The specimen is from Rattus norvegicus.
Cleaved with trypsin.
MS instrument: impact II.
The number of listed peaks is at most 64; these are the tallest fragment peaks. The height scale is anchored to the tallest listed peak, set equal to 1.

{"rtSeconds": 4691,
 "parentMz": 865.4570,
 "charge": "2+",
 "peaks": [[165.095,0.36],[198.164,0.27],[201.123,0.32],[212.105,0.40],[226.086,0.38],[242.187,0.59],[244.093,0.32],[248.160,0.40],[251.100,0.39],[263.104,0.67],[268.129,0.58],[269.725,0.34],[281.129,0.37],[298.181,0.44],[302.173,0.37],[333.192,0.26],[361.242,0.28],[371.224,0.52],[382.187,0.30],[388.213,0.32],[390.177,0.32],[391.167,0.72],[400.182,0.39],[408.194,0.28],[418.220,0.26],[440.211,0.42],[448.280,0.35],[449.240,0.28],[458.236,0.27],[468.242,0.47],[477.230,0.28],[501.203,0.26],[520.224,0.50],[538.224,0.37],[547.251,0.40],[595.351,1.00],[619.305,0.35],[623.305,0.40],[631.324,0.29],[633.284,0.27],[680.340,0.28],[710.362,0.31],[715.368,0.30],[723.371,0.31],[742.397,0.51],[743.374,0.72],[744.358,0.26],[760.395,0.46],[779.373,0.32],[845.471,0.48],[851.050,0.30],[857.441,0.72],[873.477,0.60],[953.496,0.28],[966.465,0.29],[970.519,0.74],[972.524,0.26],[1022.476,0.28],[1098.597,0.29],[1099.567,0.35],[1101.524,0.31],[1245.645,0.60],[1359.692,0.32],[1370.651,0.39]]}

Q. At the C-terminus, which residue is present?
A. Lysine, K.

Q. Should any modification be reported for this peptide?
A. No.

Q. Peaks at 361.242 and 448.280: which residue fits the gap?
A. Peak-to-peak difference 87.038; matches serine (S), residue mass 87.032.

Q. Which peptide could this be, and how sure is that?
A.
1. IKENFQIFDFSLTK 0.99

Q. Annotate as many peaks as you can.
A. y5 (595.351); y8 (970.519); y7 (857.441); b6-NH3 (743.374); b7 (873.477); y10 (1245.645); b2 (242.187); b3 (371.224); b6-H2O (742.397); b4-NH3 (468.242); b6 (760.395); y2 (248.160); y4 (448.280); int. NFQ (390.177); y11 (1359.692); y6 (710.362); y9 (1098.597); y11²⁺ (680.340); int. FSLT (449.240); y3 (361.242); y8-NH3 (953.496)

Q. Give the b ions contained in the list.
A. b2, b3, b6 and b7.

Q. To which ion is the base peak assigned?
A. The peak at m/z 595.351 comes from y5, that is, the last 5 residues (FSLTK), charge 1+.